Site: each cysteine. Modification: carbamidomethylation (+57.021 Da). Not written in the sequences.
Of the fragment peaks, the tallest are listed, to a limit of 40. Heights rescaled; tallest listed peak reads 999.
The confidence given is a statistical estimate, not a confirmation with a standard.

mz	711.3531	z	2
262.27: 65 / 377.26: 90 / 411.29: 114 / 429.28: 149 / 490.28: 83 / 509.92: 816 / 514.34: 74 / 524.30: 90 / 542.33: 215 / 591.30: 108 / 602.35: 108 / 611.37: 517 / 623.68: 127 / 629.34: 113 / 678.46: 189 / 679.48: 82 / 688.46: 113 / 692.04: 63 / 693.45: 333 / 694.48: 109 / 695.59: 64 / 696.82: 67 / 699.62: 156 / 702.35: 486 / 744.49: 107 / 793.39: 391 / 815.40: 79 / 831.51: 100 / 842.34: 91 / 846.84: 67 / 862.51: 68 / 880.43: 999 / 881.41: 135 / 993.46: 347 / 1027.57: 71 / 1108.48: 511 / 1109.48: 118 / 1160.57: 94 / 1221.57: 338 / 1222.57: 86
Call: SLLDLSDSTLDDK - very high
PTMs: none; Formula: C59H100N14O26; Calculated mass: 1420.6933 Da; Precursor mass error: -1.2 ppm; Matched intensity: 74%; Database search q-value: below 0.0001; Neutral mass: 1420.692 Da; Order not fixed by the main ion series: S1-L2, D12-K13
Matched peaks:
| m/z | ion |
|---|---|
| 262.27 | y2 |
| 377.26 | y3 |
| 411.29 | b4-H2O |
| 429.28 | b4 |
| 490.28 | y4 |
| 514.34 | a5 |
| 524.30 | b5-H2O |
| 542.33 | b5 |
| 591.30 | y5 |
| 602.35 | y11-H2O²⁺ |
| 611.37 | y11²⁺ or b6-H2O |
| 629.34 | b6 |
| 678.46 | y6 |
| 679.48 | y6 isotope |
| 702.35 | prec-H2O²⁺ |
| 744.49 | b7 |
| 793.39 | y7 |
| 831.51 | b8 |
| 862.51 | y8-H2O |
| 880.43 | y8 |
| 881.41 | y8 isotope |
| 993.46 | y9 |
| 1027.57 | b10-H2O |
| 1108.48 | y10 |
| 1109.48 | y10 isotope |
| 1160.57 | b11 |
| 1221.57 | y11 |
| 1222.57 | y11 isotope |

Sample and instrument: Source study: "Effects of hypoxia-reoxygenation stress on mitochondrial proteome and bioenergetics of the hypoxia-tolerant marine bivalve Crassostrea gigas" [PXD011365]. Taxonomy: Magallana gigas. Recorded for this sample: material: gill mitochondria; extract: phosphoprotein-enriched mitochondrial proteins. Digestion: trypsin. Fragments were measured at unit resolution, so match them within 0.5 m/z.